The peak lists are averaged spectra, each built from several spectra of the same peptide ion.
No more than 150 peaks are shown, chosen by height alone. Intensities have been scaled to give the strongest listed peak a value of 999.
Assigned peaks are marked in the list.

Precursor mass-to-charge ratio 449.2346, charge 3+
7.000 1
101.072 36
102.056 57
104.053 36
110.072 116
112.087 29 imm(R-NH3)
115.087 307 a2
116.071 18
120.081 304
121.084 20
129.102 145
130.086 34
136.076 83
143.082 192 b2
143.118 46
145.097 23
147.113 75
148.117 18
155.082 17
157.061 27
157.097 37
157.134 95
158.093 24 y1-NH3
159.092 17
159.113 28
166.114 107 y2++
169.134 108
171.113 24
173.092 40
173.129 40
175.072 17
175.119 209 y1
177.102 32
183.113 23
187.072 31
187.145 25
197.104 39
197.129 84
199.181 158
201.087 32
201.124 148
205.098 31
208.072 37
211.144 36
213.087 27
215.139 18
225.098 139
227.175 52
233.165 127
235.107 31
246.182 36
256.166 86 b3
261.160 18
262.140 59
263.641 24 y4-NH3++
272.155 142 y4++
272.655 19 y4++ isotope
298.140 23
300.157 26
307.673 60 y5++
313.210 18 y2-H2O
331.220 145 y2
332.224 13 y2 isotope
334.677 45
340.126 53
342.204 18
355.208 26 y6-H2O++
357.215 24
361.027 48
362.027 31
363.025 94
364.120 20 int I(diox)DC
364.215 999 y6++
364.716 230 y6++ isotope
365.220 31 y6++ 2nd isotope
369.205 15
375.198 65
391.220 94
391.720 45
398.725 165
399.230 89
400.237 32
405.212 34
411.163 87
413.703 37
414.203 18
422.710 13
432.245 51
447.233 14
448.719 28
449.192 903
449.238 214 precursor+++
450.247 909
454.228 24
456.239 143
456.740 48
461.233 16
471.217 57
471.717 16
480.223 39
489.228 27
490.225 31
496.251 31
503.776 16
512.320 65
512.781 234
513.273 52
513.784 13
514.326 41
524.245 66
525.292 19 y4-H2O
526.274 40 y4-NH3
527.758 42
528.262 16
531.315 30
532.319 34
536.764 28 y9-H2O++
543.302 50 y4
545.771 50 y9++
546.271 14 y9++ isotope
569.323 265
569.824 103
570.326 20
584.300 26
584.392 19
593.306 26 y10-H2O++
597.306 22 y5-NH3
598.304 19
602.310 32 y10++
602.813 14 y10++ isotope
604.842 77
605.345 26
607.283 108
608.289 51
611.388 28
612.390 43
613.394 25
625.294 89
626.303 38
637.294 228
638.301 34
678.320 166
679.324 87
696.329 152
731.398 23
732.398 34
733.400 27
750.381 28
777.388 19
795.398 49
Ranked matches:
  AALI(diox)DCLAPDRR (0.99)
Modifications: dioxidation on I4 | Share of listed intensity explained: 27% | Source protein: Outer membrane protein A (ompA, P0A910) | Position in protein: 318-329 | Stretches of unproven order: I4-C6, P9-D10

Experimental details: The sample is from Escherichia coli. The data were collected using HCD fragmentation.